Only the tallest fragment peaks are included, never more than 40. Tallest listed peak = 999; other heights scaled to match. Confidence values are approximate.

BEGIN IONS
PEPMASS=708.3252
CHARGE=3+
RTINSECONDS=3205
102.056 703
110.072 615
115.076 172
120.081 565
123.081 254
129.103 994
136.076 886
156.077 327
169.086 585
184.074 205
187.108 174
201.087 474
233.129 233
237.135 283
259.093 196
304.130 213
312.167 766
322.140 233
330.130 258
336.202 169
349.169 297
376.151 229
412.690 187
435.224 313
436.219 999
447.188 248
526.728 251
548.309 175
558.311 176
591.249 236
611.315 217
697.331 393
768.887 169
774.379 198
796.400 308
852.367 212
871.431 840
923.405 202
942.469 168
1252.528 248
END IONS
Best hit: VGDGRM(+15.99)GYAEEAPYDAIHVG (90%)
Modified residues: oxidation on M6 | Molecular formula: C91H135N25O32S | Precursor error: +5.3 ppm | Share of listed intensity explained: 67% | Bond coverage: 8 of 19 | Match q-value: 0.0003 | Order taken from the database: V1-Y8, D15-I17, H18-G20
Peak annotations:
ion	m/z
y8^2+	436.219
a2	129.103
Imm-Y	136.076
y8	871.431
y3	312.167
Imm-E	102.056
Imm-H	110.072
internal-AE	201.087
internal-PYDAIH	697.331
internal-HV	237.135
internal-AEE	330.130
b10^2+	526.728
internal-APYD	447.188
b12	1252.528
b11^2+	591.249
internal-PYD	376.151
y6	611.315
b8	852.367
b9	923.405
y7	774.379
internal-EE	259.093
y9	942.469

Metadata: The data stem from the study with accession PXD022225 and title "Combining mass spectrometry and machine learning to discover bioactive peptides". Organism: Mus musculus. Peptidome map of seven metabolically active mouse tissues (liver, muscle, ileum, brain, pancreas, epididymal and subcutaneous fat) from four diabetes-research mouse groups: leptin receptor-deficient db/db versus db/+ on C57BL/KS, and C57BL/6J on low-fat versus high-fat diet, with 12 animals per group. The data were used to train a machine learning model that ranks candidate bioactive peptides, some of which were then tested for function. Recorded for this sample: material: brain; strain: C57BL/KS; genotype: Lepr db/+; health: lean control; time: age 15 weeks. Prep note: protease digestion skipped. Fragmentation was carried out by HCD.